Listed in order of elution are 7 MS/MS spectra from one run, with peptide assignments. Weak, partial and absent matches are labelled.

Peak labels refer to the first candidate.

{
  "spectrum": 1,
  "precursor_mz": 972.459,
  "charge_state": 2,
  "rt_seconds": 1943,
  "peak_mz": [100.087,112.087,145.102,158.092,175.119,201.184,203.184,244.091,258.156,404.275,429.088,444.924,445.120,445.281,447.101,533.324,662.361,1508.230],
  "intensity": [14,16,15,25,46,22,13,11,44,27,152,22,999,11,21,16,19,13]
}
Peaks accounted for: -
Assignment: no peptide assigned
Precursor neutral mass: 1942.903 Da

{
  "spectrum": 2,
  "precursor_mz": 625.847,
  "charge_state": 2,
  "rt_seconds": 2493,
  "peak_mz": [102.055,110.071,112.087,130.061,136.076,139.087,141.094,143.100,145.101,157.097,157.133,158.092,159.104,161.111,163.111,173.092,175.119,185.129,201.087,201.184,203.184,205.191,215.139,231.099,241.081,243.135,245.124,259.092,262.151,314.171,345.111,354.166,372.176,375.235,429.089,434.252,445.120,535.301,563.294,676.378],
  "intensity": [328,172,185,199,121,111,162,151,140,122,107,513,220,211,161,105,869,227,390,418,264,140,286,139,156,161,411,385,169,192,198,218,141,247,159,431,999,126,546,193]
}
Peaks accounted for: 102.06 = imm E, 112.09 = imm R-NH3, 158.09 = y1-NH3+, 175.12 = y1+, 245.12 = y2-NH3+, 262.15 = y2+, 314.17 = int. ELA, 375.24 = y3+, 434.25 = b1+, 535.30 = a2+, 563.29 = b2+, 676.38 = b3+
Assignment: (itraq8)-EELAELSR
How sure: fairly confident
Other possibilities: n/a
Calculated mass: 1249.6821 Da | Protein match: Tetratricopeptide repeat protein 19, mitochondrial (Ttc19, D4A6D7) | Precursor neutral mass: 1249.679 Da

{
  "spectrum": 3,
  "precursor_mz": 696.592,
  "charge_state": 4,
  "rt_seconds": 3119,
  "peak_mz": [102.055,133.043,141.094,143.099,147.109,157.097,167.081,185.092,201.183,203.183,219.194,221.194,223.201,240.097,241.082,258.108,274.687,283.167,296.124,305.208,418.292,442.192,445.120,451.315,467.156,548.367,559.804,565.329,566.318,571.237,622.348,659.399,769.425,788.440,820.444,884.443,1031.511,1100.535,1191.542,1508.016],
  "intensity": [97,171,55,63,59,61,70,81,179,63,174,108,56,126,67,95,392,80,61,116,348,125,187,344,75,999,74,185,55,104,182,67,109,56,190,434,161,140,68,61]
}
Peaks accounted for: 102.06 = imm E, 133.04 = imm C(cam), 157.10 = int. PS-CO, 167.08 = int. PS-H2O, 185.09 = int. PS, 240.10 = int. EQ-H2O, 258.11 = int. EQ, 274.69 = y2++, 305.21 = whole tag, 418.29 = b1+, 442.19 = int. PSEQ, 451.32 = y1+, 467.16 = int. M(ox)GFD, 548.37 = y2+, 559.80 = y7++, 565.33 = b2+, 571.24 = int. PSEQE, 622.35 = b3+, 659.40 = y3-H2O+, 788.44 = y4-NH3+, 820.44 = b5-CH4SO+, 884.44 = b5+, 1031.51 = b6+, 1191.54 = b7+
Assignment: (itraq8)-IM(ox)GFDFC(cam)VSSSNPSEQEPK(itraq8)
How sure: confident
Other possibilities: n/a
Calculated mass: 2782.3403 Da | Precursor neutral mass: 2782.339 Da

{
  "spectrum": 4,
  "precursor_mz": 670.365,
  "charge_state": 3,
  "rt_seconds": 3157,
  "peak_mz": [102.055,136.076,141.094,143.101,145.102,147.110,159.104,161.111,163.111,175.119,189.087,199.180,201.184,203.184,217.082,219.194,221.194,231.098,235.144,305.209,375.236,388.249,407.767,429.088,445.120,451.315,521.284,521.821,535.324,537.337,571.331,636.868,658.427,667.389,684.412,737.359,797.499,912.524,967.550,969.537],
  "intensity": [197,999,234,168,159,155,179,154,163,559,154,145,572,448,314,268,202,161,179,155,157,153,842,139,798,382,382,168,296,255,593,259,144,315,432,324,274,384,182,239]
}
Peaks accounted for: 102.06 = imm E, 175.12 = y1+, 305.21 = whole tag, 375.24 = y3+, 407.77 = y7++, 521.28 = b2+, 521.82 = y9++, 571.33 = y5-NH3+, 636.87 = y11++, 684.41 = y6-NH3+, 737.36 = b4+, 797.50 = y7-NH3+, 912.52 = y8-NH3+
Assignment: (itraq8)-TDTDTELDLIGRLSR
How sure: fairly confident
Other possibilities: n/a
Calculated mass: 2008.0744 Da | Protein match: C-1-tetrahydrofolate synthase, cytoplasmic (Mthfd1, P27653) | Precursor neutral mass: 2008.073 Da

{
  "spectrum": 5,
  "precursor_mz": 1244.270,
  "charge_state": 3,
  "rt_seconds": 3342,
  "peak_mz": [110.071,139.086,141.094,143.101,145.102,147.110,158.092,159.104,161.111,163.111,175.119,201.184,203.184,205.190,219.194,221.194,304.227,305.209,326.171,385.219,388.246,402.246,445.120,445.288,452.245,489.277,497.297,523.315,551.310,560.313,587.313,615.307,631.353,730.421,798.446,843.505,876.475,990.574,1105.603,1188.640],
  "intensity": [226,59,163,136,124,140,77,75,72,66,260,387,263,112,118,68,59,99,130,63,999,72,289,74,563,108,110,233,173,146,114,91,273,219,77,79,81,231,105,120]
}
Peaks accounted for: 110.07 = imm H, 158.09 = y1-NH3+, 175.12 = y1+, 305.21 = whole tag, 326.17 = int. PID, 385.22 = y3-NH3+, 402.25 = y3+, 452.25 = b1+, 489.28 = y4+, 551.31 = b2-CH4SO+, 560.31 = y5+, 587.31 = a2+, 615.31 = b2+, 631.35 = y6+, 730.42 = y7+, 843.51 = y8+, 876.48 = b5-CH4SO+, 990.57 = y9+, 1105.60 = y10+, 1188.64 = y11-CH4SO+
Assignment: (itraq8)-M(ox)YPIDFEK(itraq8)DDDSNFHM(ox)DFIVAASNLR
How sure: fairly confident
Other possibilities: n/a
Calculated mass: 3729.7905 Da | Protein match: Ubiquitin-like modifier-activating enzyme 1 (Uba1, Q5U300) | Precursor neutral mass: 3729.788 Da

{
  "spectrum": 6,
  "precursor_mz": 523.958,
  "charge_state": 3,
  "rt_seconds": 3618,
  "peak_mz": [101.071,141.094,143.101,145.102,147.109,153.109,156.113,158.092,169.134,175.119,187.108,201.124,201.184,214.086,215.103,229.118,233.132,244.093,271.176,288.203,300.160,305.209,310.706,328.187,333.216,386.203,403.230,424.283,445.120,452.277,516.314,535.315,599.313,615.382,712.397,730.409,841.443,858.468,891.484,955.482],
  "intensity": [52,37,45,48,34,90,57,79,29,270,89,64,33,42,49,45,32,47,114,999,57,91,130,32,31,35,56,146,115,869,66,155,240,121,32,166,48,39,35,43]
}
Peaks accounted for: 101.07 = imm Q, 158.09 = y1-NH3+, 175.12 = y1+, 187.11 = int. DV-CO, 201.12 = int. ID-CO, 215.10 = int. DV, 229.12 = int. ID, 244.09 = int. QD, 271.18 = y2-NH3+, 288.20 = y2+, 305.21 = whole tag, 328.19 = int. DVI, 386.20 = y3-NH3+, 403.23 = y3+, 424.28 = a1+, 452.28 = b1+, 516.31 = y4+, 535.32 = b2-CH4SO+, 599.31 = b2+, 615.38 = y5+, 712.40 = b3+, 730.41 = y6+, 841.44 = y7-NH3+, 858.47 = y7+, 891.48 = b5-CH4SO+, 955.48 = b5+
Assignment: (itraq8)-FM(ox)LQDVIDLR
How sure: tentative
Other possibilities: (itraq8)-FM(ox)LQDVLDLR, tentative
Mass alone cannot separate the I and L versions.
Precursor neutral mass: 1568.852 Da

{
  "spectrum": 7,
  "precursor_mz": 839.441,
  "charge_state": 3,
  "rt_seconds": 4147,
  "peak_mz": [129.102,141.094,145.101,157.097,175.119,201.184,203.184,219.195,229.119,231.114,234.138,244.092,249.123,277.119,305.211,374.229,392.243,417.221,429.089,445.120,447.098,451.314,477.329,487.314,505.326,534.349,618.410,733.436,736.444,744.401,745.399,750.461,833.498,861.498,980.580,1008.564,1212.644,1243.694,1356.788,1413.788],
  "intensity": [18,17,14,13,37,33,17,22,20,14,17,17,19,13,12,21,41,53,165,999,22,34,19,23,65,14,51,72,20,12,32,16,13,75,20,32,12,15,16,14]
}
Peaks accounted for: 305.21 = whole tag, 392.24 = b1+, 451.31 = y1+, 477.33 = a2+, 487.31 = b2-H2O+, 505.33 = b2+, 534.35 = y2-CH4SO+, 618.41 = b3+, 733.44 = b4+, 736.44 = y4-CH4SO+, 833.50 = a5+, 861.50 = b5+, 980.58 = a6+, 1008.56 = b6+, 1212.64 = b8+
Assignment: (itraq8)-SLIDQFFGVEFETTM(ox)K(itraq8)
How sure: confident
Other possibilities: n/a
Calculated mass: 2515.3130 Da | Protein match: Ubiquitin carboxyl-terminal hydrolase (Usp14, Q5U2N2) | Precursor neutral mass: 2515.301 Da

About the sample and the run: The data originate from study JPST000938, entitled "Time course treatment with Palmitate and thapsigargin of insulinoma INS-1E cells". The sample derives from Rattus rattus. Rat INS-1E insulinoma cells were treated with palmitate or thapsigargin over a time course (0, 4, 16, 24 h) in biological duplicate, each set labelled with iTRAQ 8-plex. The study maps the beta-cell proteome response to lipotoxicity and ER stress. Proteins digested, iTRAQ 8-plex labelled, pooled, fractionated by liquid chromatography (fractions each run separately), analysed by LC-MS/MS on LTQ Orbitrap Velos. The sample: material: INS-1E insulinoma cells; strain: INS-1E. Proteolytic enzyme: trypsin. Note that the data were acquired on LTQ Orbitrap Velos with HCD fragmentation.